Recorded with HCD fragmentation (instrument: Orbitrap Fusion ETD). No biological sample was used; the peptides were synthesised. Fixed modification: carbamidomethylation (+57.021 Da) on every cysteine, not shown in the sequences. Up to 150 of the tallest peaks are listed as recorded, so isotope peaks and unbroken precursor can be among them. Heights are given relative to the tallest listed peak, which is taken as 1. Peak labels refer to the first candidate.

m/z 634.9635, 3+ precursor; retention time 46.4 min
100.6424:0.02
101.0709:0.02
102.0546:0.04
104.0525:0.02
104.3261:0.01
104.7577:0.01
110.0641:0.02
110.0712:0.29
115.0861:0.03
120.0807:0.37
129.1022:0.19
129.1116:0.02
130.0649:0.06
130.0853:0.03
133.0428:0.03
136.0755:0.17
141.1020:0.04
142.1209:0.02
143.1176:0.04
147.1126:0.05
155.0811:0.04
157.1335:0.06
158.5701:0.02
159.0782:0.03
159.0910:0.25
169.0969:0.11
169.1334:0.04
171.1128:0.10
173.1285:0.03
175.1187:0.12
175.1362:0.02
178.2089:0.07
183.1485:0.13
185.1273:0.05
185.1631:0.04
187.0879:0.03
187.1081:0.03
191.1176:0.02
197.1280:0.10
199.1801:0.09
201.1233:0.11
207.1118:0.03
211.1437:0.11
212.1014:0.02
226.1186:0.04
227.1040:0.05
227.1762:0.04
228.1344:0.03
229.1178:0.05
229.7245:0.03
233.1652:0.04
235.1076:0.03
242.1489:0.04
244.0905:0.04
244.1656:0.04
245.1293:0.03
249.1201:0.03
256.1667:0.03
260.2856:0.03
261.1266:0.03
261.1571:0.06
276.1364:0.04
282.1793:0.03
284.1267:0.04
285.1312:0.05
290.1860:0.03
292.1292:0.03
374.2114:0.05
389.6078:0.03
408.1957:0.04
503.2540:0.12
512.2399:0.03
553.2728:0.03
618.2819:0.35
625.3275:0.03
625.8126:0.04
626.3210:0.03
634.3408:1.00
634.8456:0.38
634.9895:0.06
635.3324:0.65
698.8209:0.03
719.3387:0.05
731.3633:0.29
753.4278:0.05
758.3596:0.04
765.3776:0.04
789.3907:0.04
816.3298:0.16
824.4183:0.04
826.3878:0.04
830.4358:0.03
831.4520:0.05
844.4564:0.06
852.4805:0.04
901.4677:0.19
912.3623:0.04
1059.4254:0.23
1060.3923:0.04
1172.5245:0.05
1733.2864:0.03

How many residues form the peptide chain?
Residues: 15.

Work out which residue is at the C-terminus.
The residue is arginine (R).

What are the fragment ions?
175.1187 [y1+], 374.2114 [y3+], 503.2540 [y4+], 618.2819 [y5+], 731.3633 [y6+], 844.4564 [y7+], 901.4677 [y8+], 285.1312 [b2+], 816.3298 [b6+], 1059.4254 [b8+], 1172.5245 [b9+], 143.1176 [internal GL-CO], 171.1128 [internal GL], 199.1801 [internal LL-CO], 201.1233 [internal LD-CO], 207.1118 [internal FS-CO], 227.1762 [internal LL], 229.1178 [internal LD], 235.1076 [internal FS], 101.0709 [Imm-Q], 102.0546 [Imm-E], 110.0712 [Imm-H], 120.0807 [Imm-F], 129.1116 [Imm-R], 159.0910 [Imm-W]

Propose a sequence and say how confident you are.
HFSWEEWGLLDEAQR [0.99]

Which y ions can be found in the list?
y1, y3, y4, y5, y6, y7 and y8.